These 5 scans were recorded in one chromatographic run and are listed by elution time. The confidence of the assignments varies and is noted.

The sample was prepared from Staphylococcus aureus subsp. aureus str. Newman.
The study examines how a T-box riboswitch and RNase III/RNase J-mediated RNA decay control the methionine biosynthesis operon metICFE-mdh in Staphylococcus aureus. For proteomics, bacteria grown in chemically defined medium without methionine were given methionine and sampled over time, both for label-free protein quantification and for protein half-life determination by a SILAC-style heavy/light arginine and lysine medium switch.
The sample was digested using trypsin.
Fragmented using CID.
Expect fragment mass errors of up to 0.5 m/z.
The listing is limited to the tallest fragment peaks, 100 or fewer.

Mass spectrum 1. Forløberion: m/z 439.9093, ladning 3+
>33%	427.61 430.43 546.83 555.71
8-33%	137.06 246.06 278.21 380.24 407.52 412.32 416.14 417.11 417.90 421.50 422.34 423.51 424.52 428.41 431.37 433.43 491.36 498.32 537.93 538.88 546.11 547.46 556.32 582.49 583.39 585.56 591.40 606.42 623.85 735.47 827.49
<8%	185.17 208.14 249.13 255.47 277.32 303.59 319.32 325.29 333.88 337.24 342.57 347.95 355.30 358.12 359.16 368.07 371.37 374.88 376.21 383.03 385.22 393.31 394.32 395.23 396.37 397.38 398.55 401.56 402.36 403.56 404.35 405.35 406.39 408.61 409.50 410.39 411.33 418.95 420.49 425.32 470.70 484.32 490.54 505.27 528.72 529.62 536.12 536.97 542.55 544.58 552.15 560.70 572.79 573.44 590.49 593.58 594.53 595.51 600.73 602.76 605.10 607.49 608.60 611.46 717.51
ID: not identified
Measured neutral mass: 1316.706 Da

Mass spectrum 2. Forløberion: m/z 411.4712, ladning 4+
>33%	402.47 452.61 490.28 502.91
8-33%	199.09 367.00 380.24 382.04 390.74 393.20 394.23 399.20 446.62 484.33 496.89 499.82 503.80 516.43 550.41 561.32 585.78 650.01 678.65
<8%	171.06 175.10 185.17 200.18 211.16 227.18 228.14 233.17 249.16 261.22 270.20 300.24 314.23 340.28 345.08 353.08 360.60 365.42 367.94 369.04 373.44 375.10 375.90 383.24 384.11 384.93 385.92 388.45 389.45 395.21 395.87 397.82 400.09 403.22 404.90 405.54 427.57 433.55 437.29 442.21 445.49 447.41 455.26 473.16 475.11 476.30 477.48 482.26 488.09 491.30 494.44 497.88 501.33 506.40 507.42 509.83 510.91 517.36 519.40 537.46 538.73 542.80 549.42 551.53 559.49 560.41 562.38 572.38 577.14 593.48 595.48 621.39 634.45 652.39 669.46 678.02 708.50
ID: SSIGGAATDLHDHLIK(+8) (confidence 99%)
Theoretical neutral mass: 1641.8566 Da; Error: -0.5 ppm; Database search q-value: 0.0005; From protein: Haloacid dehalogenase-like hydrolase (NWMN_2221, A0A0H3KIF3); Measured neutral mass: 1641.856 Da
Identified fragments: 402.47 -> b5 | 490.28 -> y14(3+) | 452.61 -> y13(3+) | 550.41 -> y9(2+) | 496.89 -> b11-H2O(2+) or b15(3+) | 585.78 -> y10(2+) | 499.82 -> y8(2+) | 678.65 -> y13(2+) | 650.01 -> y12(2+) | 175.10 -> b2 | 473.16 -> b6 | 345.08 -> b4

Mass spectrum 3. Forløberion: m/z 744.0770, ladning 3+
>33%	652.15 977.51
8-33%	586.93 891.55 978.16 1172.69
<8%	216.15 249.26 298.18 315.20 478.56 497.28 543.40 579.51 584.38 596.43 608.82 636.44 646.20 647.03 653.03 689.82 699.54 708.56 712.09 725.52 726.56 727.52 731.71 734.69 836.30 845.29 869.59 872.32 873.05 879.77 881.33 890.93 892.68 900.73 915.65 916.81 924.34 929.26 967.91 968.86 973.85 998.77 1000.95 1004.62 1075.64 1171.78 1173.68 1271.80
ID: YIPLTEK(+8)DK(+8)QEMLQTIGAK(+8) (confidence 80%)
Measured neutral mass: 2229.209 Da
Identified fragments: 652.15 -> y17(3+) | 977.51 -> y17(2+) | 872.32 -> y15(2+)

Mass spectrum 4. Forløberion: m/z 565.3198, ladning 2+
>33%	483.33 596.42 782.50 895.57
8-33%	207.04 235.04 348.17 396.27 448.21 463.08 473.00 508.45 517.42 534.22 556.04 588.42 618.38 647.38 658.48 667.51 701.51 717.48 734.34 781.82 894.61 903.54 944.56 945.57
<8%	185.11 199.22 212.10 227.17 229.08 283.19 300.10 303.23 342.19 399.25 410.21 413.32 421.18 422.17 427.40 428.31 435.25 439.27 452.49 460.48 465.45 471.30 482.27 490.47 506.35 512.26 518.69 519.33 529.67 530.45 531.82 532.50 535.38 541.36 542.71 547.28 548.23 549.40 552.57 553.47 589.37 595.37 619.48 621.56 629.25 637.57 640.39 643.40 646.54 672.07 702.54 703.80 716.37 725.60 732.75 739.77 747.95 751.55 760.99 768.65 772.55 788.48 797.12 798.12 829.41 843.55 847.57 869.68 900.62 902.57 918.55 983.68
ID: AYIDAISIAGK(+8) (confidence 99%)
Theoretical neutral mass: 1128.6270 Da; Error: -1.7 ppm; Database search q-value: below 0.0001; From protein: FMN-dependent NADH:quinone oxidoreductase (azoR, Q932K5); Measured neutral mass: 1128.625 Da
Identified fragments: 895.57 -> y9 | 782.50 -> y8 | 483.33 -> y5 | 596.42 -> y6 | 235.04 -> b2 | 647.38 -> b6 | 534.22 -> b5 | 207.04 -> a2 | 667.51 -> y7 | 448.21 -> y9(2+) | 734.34 -> b7 | 348.17 -> b3 | 396.27 -> y4 | 829.41 -> b8-H2O | 283.19 -> y3 | 918.55 -> b9 | 716.37 -> b7-H2O | 212.10 -> y2 | 535.38 -> b5 13C | 435.25 -> a4

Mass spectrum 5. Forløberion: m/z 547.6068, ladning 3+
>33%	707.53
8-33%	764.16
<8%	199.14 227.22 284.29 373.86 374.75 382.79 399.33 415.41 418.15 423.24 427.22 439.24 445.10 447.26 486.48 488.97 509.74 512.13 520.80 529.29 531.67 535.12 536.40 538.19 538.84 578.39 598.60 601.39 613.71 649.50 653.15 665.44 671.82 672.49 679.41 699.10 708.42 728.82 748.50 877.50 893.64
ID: K(+8)QDGDLVEFDAMVR(+10) (confidence 99%)
Theoretical neutral mass: 1639.7995 Da; Error: -0.6 ppm; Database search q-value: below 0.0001; From protein: Aconitate hydratase A (acnA, P63433); Measured neutral mass: 1639.799 Da
Identified fragments: 536.40 -> y9-H2O(2+) | 601.39 -> y5 | 665.44 -> b6 | 748.50 -> y6 | 877.50 -> y7 | 486.48 -> y4 | 447.26 -> b8(2+)